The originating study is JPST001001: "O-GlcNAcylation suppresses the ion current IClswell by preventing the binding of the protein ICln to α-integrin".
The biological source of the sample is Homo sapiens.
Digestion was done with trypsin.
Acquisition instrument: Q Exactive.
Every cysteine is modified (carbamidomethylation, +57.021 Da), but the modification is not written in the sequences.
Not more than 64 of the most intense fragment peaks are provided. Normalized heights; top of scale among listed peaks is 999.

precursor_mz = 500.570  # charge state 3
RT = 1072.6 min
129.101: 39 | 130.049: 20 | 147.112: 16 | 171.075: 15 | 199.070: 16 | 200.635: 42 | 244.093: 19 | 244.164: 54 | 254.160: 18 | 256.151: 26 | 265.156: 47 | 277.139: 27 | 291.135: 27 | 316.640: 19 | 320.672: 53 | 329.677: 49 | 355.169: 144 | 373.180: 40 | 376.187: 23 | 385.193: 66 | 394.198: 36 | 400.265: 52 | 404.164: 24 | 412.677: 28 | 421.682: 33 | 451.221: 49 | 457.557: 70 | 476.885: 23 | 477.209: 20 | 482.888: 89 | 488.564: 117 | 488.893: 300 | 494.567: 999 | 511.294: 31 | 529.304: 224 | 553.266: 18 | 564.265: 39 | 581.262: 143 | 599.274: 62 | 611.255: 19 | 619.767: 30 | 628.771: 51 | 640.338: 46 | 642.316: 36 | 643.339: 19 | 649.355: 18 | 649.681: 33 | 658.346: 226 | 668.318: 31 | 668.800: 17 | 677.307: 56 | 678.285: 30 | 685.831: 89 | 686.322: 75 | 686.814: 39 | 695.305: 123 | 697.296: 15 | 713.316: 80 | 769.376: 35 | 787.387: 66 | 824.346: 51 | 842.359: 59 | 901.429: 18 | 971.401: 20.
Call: ESRPENEEERPK
Confidence in the match: 0.99
Elemental formula: C60H98N20O25
Intensity explained: 77%
Backbone bonds with an ion: 10 of 11
Protein's organism: Homo sapiens
Order taken from the database: P4-E5
Peak assignments:
y1-H2O 129.101
y1 147.112
b2-H2O 199.070
y3(2+) 200.635
int(EN) 244.093
y2 244.164
int(RP) 254.160
y4-H2O(2+) 256.151
y4(2+) 265.156
b5-H2O(2+) 291.135
y5-H2O(2+) 320.672
y5(2+) 329.677
b3-H2O 355.169
b3 373.180
y6-H2O(2+) 385.193
y6(2+) 394.198
y3 400.265
b7-H2O(2+) 412.677
b7(2+) 421.682
y7(2+) 451.221
y11(3+) 457.557
p-H2O(3+) 494.567
y4-H2O 511.294
y4 529.304
y9(2+) 564.265
b5-H2O 581.262
b5 599.274
b10-H2O(2+) 619.767
b10(2+) 628.771
y5-H2O 640.338
y10(2+) 642.316
y5 658.346
b11(2+) 677.307
y11(2+) 685.831
b6-H2O 695.305
b6 713.316
y6-H2O 769.376
y6 787.387
b7-H2O 824.346
b7 842.359
y7 901.429
b8 971.401